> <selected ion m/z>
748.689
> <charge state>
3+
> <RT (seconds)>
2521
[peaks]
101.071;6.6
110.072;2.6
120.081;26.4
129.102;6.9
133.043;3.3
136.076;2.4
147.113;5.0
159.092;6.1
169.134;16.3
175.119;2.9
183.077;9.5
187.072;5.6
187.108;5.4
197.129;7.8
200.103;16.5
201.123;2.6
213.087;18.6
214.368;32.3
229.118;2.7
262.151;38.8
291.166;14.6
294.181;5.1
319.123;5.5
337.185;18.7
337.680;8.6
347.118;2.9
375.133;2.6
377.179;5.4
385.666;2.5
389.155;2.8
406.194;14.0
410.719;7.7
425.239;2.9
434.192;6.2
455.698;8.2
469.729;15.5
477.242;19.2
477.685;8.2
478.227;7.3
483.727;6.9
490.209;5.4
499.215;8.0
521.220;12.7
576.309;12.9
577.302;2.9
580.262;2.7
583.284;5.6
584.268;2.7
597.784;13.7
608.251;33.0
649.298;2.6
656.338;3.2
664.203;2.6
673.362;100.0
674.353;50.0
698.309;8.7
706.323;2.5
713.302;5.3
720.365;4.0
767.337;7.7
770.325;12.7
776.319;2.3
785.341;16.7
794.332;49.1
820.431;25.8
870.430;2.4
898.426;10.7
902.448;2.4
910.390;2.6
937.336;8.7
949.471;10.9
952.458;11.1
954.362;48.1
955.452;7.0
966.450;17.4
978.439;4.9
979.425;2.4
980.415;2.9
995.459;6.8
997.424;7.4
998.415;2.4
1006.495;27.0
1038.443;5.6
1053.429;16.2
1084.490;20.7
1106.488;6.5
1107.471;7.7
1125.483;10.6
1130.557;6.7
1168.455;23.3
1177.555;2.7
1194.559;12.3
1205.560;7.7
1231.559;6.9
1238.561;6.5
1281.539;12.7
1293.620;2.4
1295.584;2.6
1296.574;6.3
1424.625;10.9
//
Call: GAPDPRVDDDSLGEFPVTNSR 99%
Mods: none | Elemental formula: C94H146N28O36 | Intensity explained: 34% | Backbone bonds with an ion: 11 of 20 | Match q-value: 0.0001 | Species: Homo sapiens | Residues whose order the peaks leave open: G1-D4, P5-D10, T18-N19
Marked peaks: 175.119 = y1 | 262.151 = y2 | 477.242 = y4 | 576.309 = y5 | 673.362 = y6 | 337.185 = y6++ | 820.431 = y7 | 410.719 = y7++ | 949.471 = y8 | 1006.495 = y9 | 952.458 = y17++ | 1038.443 = b10 | 1125.483 = b11 | 1238.561 = b12 | 1295.584 = b13 | 1424.625 = b14 | 656.338 = y6-NH3 | 767.337 = y14-H2O++ | 1107.471 = b11-H2O | 101.071 = a2 | 583.284 = int. PRVDD | 698.309 = int. PRVDDD | 120.081 = imm. F
Probable co-eluting peptide: AQQM[Oxidation]HTGPVLDVC[Carbamidomethyl]WSDDGSK (3+), giving 147.113 = y1 | 200.103 = b2 | 291.166 = y3 | 406.194 = y4 | 521.220 = y5 | 608.251 = y6 | 713.302 = b6 | 770.325 = b7 | 794.332 = y7 | 954.362 = y8 | 966.450 = b9 | 1053.429 = y9 | 1168.455 = y10 | 1194.559 = b11 | 1281.539 = y11 | 1293.620 = b12

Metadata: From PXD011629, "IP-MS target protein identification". Recorded for this sample: material: SDS-PAGE gel band of immunoprecipitate; treatment: immunoprecipitation with monoclonal antibody; extract: antibody pull-down, in-gel digest. Peptides were produced with trypsin as the protease. Ion dissociation was performed by HCD.